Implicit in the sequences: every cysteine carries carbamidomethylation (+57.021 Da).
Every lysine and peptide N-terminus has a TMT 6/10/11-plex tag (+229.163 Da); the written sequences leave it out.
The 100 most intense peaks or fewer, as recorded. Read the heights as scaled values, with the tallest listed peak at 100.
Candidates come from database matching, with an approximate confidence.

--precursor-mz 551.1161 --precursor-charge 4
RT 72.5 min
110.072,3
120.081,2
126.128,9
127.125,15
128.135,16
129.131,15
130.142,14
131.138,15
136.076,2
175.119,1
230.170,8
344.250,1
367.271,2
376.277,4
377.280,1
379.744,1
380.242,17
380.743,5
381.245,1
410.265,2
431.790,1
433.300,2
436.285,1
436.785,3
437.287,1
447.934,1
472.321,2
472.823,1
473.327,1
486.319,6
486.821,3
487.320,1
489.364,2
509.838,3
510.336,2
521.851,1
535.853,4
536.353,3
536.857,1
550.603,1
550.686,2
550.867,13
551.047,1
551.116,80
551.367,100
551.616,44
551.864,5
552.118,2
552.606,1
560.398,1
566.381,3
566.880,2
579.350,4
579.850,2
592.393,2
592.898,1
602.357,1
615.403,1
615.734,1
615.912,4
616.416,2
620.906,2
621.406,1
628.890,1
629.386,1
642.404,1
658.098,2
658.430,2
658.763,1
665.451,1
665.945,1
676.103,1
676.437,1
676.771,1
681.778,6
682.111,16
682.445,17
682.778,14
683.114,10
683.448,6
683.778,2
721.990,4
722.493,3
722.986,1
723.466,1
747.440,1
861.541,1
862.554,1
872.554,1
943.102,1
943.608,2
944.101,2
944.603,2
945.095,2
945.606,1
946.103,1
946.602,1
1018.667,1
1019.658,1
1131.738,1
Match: GKDIVVLGVEKK - 99%
Mods: only the fixed ones
Formula: C90[13C]16H185N19[15N]4O25
Calculated monoisotopic mass: 2200.4330 Da
Matched intensity: 73%
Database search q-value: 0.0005
Protein match: Proteasome subunit alpha type-7 (Psma7, Q9Z2U0)
Location: 37-48
Neutral mass: 2200.435 Da
Peak identities: 376.277 [y1] | 367.271 [y2^2] | 431.790 [y3^2] | 1018.667 [y5] | 509.838 [y5^2] | 1131.738 [y6] | 566.381 [y6^2] | 615.912 [y7^2] | 665.451 [y8^2] | 721.990 [y9^2] | 380.242 [b3^2] | 872.554 [b4] | 436.785 [b4^2] | 486.319 [b5^2] | 535.853 [b6^2] | 592.393 [b7^2] | 620.906 [b8^2] | 472.321 [y4-18^2] | 551.116 [prec^4] | 230.170 [intact tag] | 126.128 [reporter ion] | 127.125 [reporter ion] | 128.135 [reporter ion] | 129.131 [reporter ion] | 130.142 [reporter ion] | 131.138 [reporter ion] | 377.280 [y1 iso1] | 380.743 [b3^2 iso1] | 381.245 [b3^2 iso2] | 437.287 [b4^2 iso1] | 472.823 [y4-18^2 iso1] | 473.327 [y4-18^2 iso2] | 486.821 [b5^2 iso1] | 487.320 [b5^2 iso2] | 510.336 [y5^2 iso1] | 536.353 [b6^2 iso1] | 536.857 [b6^2 iso2] | 551.367 [prec^4 iso1] | 551.616 [prec^4 iso2] | 551.864 [prec^4 iso3] | 566.880 [y6^2 iso1] | 592.898 [b7^2 iso1] | 616.416 [y7^2 iso1] | 621.406 [b8^2 iso1] | 722.493 [y9^2 iso1]

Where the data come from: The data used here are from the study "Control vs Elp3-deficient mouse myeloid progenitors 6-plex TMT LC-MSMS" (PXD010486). The sample under study is from Mus musculus. Sample details: material: bone marrow myeloid progenitor cells (Lineage- Sca1- Kit+); genotypes mixed: control (Elp3 floxed) and Elp3-deficient (Elp3 floxed vav-iCre), 3 each. Digestion enzyme: trypsin. Instrument used: Q Exactive.